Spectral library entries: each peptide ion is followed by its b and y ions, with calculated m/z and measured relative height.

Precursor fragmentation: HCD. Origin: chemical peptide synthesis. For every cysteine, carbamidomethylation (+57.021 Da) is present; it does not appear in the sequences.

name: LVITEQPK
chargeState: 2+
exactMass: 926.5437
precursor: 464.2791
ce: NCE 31
productMz: [147.113, 213.160, 244.166, 301.661, 326.244, 358.203, 372.224, 427.292, 501.267, 602.314, 715.398, 814.467]
intensity: [39, 410, 234, 4, 10, 42, 36, 6, 91, 392, 999, 107]
label: ["y1", "b2", "y2", "y5^2+", "b3", "y6^2+", "y3", "b4", "y4", "y5", "y6", "y7"]

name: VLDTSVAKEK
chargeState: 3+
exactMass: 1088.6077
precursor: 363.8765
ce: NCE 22
productMz: [147.113, 213.160, 276.155, 328.187, 331.198, 381.721, 404.250, 439.235, 475.287, 495.777, 516.266, 574.356, 661.388, 762.436, 877.463]
intensity: [64, 111, 15, 17, 39, 200, 28, 999, 142, 874, 24, 64, 188, 86, 37]
label: ["y1", "b2", "y2", "b3", "y6^2+", "y7^2+", "y3", "y8^2+", "y4", "y9^2+", "b5", "y5", "y6", "y7", "y8"]

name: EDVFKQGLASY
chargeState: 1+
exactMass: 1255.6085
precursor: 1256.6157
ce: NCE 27
productMz: [245.077, 269.113, 340.150, 344.145, 491.214, 510.256, 619.309, 638.314, 747.367, 766.409, 804.389, 913.478, 917.473, 988.510, 1012.546, 1075.542, 1127.573]
intensity: [159, 29, 13, 740, 365, 10, 255, 315, 999, 606, 349, 276, 639, 658, 287, 370, 38]
label: ["b2", "y2", "y3", "b3", "b4", "y5", "b5", "y6", "b6", "y7", "b7", "y8", "b8", "b9", "y9", "b10", "y10"]